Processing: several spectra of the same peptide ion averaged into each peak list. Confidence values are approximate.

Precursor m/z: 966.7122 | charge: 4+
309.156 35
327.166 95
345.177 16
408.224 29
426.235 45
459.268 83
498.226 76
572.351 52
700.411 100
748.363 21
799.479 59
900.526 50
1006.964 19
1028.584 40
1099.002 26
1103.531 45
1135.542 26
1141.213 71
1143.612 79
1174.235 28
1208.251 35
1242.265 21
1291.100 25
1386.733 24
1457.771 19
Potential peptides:
1. PTT(+79.97)VN(+0.98)GGTVHFKGEVVN(+0.98)AAC(+57.02)AVDAGSVDQTVQLGQVR 35%
2. PT(+79.97)TVN(+0.98)GGTVHFKGEVVN(+0.98)AAC(+57.02)AVDAGSVDQTVQLGQVR 35%
3. PTTVN(+0.98)GGT(+79.97)VHFKGEVVN(+0.98)AAC(+57.02)AVDAGSVDQTVQLGQVR 20%
Positional isomers that this scan does not fully resolve.
Fragment ions for the leading candidate: y4 at 459.27, y5 at 572.35, y6 at 700.41, y7 at 799.48, y8 at 900.53, y9 at 1028.58, y10 at 1143.61, y13 at 1386.73, y14 at 1457.77

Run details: The material is from Escherichia coli. The spectra were recorded with HCD fragmentation.